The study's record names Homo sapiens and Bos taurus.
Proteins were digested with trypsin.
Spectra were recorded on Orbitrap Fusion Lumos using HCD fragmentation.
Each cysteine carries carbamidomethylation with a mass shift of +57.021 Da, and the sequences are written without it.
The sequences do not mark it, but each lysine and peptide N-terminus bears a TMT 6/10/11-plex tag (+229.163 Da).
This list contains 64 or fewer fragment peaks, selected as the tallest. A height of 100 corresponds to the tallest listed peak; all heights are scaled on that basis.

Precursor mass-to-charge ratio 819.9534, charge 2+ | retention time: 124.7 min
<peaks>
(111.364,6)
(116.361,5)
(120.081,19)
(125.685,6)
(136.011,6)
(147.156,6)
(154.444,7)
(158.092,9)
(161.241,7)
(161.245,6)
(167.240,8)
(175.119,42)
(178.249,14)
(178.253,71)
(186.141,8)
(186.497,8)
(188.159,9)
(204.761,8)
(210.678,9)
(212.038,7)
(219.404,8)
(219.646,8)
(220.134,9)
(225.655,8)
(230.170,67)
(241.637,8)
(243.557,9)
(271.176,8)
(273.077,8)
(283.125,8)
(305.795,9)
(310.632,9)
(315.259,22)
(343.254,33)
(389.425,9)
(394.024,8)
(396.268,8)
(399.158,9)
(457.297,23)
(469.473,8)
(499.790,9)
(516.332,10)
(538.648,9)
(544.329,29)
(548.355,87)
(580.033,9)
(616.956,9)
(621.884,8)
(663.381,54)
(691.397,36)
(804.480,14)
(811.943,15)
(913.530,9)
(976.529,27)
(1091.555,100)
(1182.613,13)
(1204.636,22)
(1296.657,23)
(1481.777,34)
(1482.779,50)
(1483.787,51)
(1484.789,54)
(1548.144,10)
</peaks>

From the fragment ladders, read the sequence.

The precursor's neutral mass is 1637.892 Da, given m/z 819.9534 and charge 2+.

y-ion series, C-terminus onward, starting at 19.018 (water plus a proton):
y1 175.119: +156.101 = R
y 548.355: +373.236 = a gap, not read here
y 663.381: +115.026 = D
y 1182.613: +519.232 = a gap, not read here
y 1296.657: +114.044 = N
Going from the last y ion to the whole peptide (MH+): 342.24 = L/I with the terminal +229.16

Start at 1.007 (a proton) and follow the b series from the N-terminus:
b1 343.254: +342.247 = L/I with the terminal +229.16
b2 457.297: +114.043 = N
b3 544.329: +87.032 = S
b4 691.397: +147.068 = F
b5 804.480: +113.083 = L/I
b7 976.529: +172.049 = a gap, perhaps D + G
b8 1091.555: +115.026 = D
b9 1204.636: +113.081 = L/I
The last b ion falls 416.25 short of MH+ minus water, which corresponds to a gap, not read here

Joining the ladders at b 1204.636 and y 175.119: 260.15 = a gap, perhaps F + L/I

These singly charged ions give only part of the sequence: LNSFL[172.049 Da]DL[260.15 Da]R. Read L as L or I.

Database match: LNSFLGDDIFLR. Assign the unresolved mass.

Gap 172.049 -> GD (172.048)
Gap 260.15 -> FL (260.152)
Its calculated mass is 1637.898 Da, and the precursor gives 1637.892.

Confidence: 0.99
Labelled peaks: y1 at 175.119, y4 at 548.355, y5 at 663.381, y10 at 1182.613, y11 at 1296.657, b1 at 343.254, b2 at 457.297, b3 at 544.329, b4 at 691.397, b5 at 804.480, b7 at 976.529, b8 at 1091.555, b9 at 1204.636, y1-NH3 at 158.092, y2-NH3 at 271.176, a1 at 315.259, a3 at 516.332, imm. F at 120.081, cleaved tag at 230.170